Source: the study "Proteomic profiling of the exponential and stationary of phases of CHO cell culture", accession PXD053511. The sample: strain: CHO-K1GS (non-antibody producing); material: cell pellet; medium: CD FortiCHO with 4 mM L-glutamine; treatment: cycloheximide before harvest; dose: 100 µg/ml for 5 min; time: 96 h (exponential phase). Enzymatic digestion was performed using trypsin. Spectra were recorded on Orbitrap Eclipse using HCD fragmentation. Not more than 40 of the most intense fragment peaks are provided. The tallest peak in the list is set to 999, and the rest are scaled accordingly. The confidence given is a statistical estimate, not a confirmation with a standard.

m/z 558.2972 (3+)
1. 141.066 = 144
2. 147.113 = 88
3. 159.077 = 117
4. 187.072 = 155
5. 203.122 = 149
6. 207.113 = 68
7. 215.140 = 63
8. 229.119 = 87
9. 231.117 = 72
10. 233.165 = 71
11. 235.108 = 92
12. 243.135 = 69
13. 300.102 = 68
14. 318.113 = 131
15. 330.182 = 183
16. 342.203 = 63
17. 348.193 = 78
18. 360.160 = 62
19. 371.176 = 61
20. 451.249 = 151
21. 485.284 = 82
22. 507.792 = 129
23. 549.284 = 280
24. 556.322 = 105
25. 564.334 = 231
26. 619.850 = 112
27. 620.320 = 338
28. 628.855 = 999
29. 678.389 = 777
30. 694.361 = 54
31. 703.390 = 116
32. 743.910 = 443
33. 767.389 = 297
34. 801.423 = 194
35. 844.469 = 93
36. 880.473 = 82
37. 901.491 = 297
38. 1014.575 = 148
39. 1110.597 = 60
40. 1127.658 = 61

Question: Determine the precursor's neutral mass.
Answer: Multiplying (m/z − 1.00728) by 3 gives a neutral mass of 1671.870 Da.

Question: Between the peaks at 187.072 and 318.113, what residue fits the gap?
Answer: The distance between the peaks is 131.041, which fits the residue mass of methionine (M), 131.040.

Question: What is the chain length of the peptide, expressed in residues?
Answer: 15 amino acid residues.

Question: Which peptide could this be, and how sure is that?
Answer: ADMVELLGPRPFAEK
Certainty: 99%

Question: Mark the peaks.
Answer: 147.113 y1; 844.469 y7; 901.491 y8; 451.249 y8++; 1014.575 y9; 507.792 y9++; 1127.658 y10; 564.334 y10++; 628.855 y11++; 678.389 y12++; 743.910 y13++; 801.423 y14++; 187.072 b2; 318.113 b3; 619.850 y11-H2O++; 300.102 b3-H2O; 159.077 a2; 203.122 int MV-CO; 215.140 int EL-CO; 229.119 int VE; 231.117 int MV; 243.135 int EL; 342.203 int VEL; 360.160 int MVE
Likely also present: FSLFAGGM(+15.99)LR, 2+, precursor 557.79. Ions: 235.108 b2; 348.193 b3; 549.284 y5; 620.320 y6; 767.389 y7; 880.473 y8